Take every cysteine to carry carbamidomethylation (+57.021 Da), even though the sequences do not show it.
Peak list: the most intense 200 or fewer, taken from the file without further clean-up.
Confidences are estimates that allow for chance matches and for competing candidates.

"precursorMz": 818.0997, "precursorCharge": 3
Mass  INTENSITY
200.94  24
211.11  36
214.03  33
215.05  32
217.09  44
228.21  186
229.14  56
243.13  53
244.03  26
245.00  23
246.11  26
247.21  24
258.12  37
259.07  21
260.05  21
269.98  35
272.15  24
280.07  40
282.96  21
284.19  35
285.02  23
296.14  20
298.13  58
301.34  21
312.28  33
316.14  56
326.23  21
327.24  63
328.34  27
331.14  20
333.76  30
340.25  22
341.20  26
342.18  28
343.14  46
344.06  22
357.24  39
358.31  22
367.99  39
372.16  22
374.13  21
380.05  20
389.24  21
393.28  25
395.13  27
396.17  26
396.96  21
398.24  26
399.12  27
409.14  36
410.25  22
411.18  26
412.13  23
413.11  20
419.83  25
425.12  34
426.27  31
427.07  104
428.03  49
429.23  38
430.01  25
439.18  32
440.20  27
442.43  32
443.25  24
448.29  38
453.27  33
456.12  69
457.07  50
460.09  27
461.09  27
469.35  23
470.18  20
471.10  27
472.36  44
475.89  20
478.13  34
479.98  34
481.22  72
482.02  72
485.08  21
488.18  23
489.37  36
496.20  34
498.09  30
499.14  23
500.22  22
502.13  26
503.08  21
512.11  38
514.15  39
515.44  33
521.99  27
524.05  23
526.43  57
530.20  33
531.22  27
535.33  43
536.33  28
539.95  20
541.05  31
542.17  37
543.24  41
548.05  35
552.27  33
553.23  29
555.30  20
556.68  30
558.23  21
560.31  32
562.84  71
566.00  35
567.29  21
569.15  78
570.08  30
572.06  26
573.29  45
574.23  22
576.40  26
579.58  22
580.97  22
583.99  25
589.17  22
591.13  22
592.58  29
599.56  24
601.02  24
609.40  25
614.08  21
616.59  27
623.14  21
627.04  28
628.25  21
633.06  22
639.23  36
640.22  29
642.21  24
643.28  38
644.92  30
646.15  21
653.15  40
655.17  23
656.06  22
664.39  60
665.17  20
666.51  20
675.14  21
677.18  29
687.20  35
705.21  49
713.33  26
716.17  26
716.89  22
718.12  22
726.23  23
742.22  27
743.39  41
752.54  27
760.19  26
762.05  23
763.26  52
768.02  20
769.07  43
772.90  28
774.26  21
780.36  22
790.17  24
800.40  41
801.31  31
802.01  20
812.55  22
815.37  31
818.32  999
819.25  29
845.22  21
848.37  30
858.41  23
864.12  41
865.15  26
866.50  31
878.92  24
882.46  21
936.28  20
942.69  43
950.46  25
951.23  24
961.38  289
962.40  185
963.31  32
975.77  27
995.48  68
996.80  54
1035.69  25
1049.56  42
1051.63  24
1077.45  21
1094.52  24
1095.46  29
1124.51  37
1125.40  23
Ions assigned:
y2 +VK 246.11
y4 +MA 448.29
y5 +S 535.33
y6 +E 664.39
y7 +V 763.26
y9 +PT 961.38
y10 +Y 1124.51
y17(2+) 942.69
b3 +LNV 327.24
b4 +E 456.12
b8 866.50
b9 +E 995.48
b10 +V 1094.52
b2 or y2-H2O 228.21
y9+i 962.40
y10+i 1125.40
Interpretation: LNVELPLSEVFSYPTVESMAVK
Chance of being right: 99%
Modified residues: none | Elemental formula: C112H178N24O35S | Cleavages seen: 13 of 21 | Measured neutral mass: 2451.277 Da | Order taken from the database: L1-V3, P6-S8, F11-S12, P14-T15, M19-A20, V21-K22

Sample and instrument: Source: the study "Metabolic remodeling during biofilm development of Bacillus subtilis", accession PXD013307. Taxonomy: Bacillus subtilis subsp. subtilis NCIB 3610 = ATCC 6051 = DSM 10. Recorded for this sample: strain: NCIB 3610; material: pellicle biofilm cells; time: 32 h. Proteolysis: trypsin. The spectra were recorded with HCD fragmentation. The fragment scans are low resolution (about ±0.5 m/z).